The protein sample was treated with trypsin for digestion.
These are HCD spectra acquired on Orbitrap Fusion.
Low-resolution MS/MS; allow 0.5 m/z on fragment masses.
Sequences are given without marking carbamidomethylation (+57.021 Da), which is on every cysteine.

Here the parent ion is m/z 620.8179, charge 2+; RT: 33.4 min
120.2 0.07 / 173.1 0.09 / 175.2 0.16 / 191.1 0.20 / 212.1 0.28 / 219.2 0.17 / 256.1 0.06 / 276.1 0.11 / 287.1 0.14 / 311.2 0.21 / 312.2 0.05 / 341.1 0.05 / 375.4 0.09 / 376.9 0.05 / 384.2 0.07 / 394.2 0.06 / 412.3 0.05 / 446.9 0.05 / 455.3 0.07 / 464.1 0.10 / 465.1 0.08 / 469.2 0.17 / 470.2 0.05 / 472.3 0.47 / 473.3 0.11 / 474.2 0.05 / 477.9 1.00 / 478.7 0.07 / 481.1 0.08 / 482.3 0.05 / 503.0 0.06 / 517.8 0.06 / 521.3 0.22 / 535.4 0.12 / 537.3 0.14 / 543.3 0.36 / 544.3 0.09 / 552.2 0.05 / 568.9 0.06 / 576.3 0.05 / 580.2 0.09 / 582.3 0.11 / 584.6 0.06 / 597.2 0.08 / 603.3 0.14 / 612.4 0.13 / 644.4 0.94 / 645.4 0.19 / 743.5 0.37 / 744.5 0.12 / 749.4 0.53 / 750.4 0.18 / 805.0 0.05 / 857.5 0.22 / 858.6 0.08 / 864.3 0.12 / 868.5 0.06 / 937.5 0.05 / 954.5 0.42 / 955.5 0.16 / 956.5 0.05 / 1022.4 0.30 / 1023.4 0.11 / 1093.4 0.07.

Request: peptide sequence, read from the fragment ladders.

Precursor m/z 620.8179 at 2+ works out to 1239.621 Da neutral mass.

y ions read from the C-terminal end; the starting point is water plus a proton (19.018):
y1 175.2: +156.2 = R
y2 276.1: +100.9 = T
y3 375.4: +99.3 = V
y4 472.3: +96.9 = P
y5 543.3: +71.0 = A
y6 644.4: +101.1 = T
y7 743.5: +99.1 = V
y8 857.5: +114.0 = N
y9 954.5: +97.0 = P
From the last y ion up to MH+: 286.1 = a gap of unknown composition

b ions, from the N-terminus, starting at a proton (1.007):
b2 173.1: +172.1 = maybe A + T, or D + G; order not shown
b3 287.1: +114.0 = N
b4 384.2: +97.1 = P
b6 597.2: +213.0 = maybe G + R, or N + V; order not shown

These steps get as far as [172.1 Da]NPNVTAPVTR, leaving the gaps open.

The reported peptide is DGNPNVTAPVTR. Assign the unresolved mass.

DG weighs 172.048, for the gap of 172.1.
Total: 1239.621 Da calculated, 1239.621 Da from the precursor.

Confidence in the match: 0.99
Fragment annotation: {"175.2": "y(1)", "276.1": "y(2)", "375.4": "y(3)", "472.3": "y(4)", "543.3": "y(5)", "644.4": "y(6)", "743.5": "y(7)", "857.5": "y(8)", "954.5": "y(9)", "477.9": "y(9)^2", "173.1": "b(2)", "287.1": "b(3)", "384.2": "b(4)", "597.2": "b(6)", "455.3": "y(4)-NH3", "481.1": "b(5)-NH3", "580.2": "b(6)-NH3", "473.3": "y(4) isotope", "544.3": "y(5) isotope", "645.4": "y(6) isotope", "744.5": "y(7) isotope", "858.6": "y(8) isotope", "955.5": "y(9) isotope"}